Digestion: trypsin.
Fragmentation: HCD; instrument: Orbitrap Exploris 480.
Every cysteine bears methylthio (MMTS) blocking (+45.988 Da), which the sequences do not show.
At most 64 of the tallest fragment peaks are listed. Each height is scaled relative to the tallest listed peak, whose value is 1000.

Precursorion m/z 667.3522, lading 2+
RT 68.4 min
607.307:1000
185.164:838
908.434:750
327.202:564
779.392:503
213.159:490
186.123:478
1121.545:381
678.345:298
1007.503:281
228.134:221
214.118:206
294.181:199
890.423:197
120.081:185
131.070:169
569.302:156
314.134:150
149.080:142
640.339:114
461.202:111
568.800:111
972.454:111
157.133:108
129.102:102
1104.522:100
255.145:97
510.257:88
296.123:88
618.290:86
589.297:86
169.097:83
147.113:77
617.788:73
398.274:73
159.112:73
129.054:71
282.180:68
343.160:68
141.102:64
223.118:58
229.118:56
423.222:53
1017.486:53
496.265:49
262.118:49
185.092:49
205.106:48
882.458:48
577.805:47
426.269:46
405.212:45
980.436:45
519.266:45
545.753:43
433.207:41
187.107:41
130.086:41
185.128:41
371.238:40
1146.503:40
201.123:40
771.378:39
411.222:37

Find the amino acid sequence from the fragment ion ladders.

The uncharged mass of the precursor at m/z 667.3522 (2+) is 1332.690 Da.

y-ion ladder, read starting at the C-terminus, from H2O plus a proton (19.018):
y1 147.113: +128.095 = K
y2 294.181: +147.068 = F
y3 423.222: +129.041 = E
y4 510.257: +87.035 = S
y5 607.307: +97.050 = P
y6 678.345: +71.038 = A
y7 779.392: +101.047 = T
y8 908.434: +129.042 = E
y9 1007.503: +99.069 = V
y10 1121.545: +114.042 = N
Difference between MH+ and the last y ion: 212.15 = possibly L/I + V (order not shown)

b ions, from the N-terminus, starting at a proton (1.007):
b2 213.159: +212.152 = possibly L/I + V (order not shown)
b3 327.202: +114.043 = N
b4 426.269: +99.067 = V

The steps fix <212.152>NVETAPSEFK, where a mass stands for residues that they leave open.

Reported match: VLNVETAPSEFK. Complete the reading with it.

212.152 = VL (calculated 212.152)
Peptide mass: 1332.693 Da (calculated).

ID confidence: near certain, 99%
Annotation: y1 = 147.11, y2 = 294.18, y3 = 423.22, y4 = 510.26, y5 = 607.31, y6 = 678.35, y7 = 779.39, y8 = 908.43, y9 = 1007.50, y10 = 1121.55, b2 = 213.16, b3 = 327.20, b4 = 426.27, y1-H2O = 129.10, y1-NH3 = 130.09, y3-H2O = 405.21, y5-H2O = 589.30, y8-H2O = 890.42, y10-NH3 = 1104.52, a2 = 185.16, a4 = 398.27, AP-CO internal = 141.10, AP internal = 169.10, PS internal = 185.09, NV-CO internal = 186.12, VE-CO internal = 201.12, NV internal = 214.12, LN internal = 228.13, VE internal = 229.12, PSE-H2O internal = 296.12, PSE internal = 314.13, NVE internal = 343.16, PSEF internal = 461.20, Imm-F = 120.08
Likely co-fragmented peptide: GGFVSNMPGDVPR, 2+, precursor 666.82. Ions: b3 = 262.12, y3 = 371.24, y6 = 640.34, y7 = 771.38, y9 = 972.45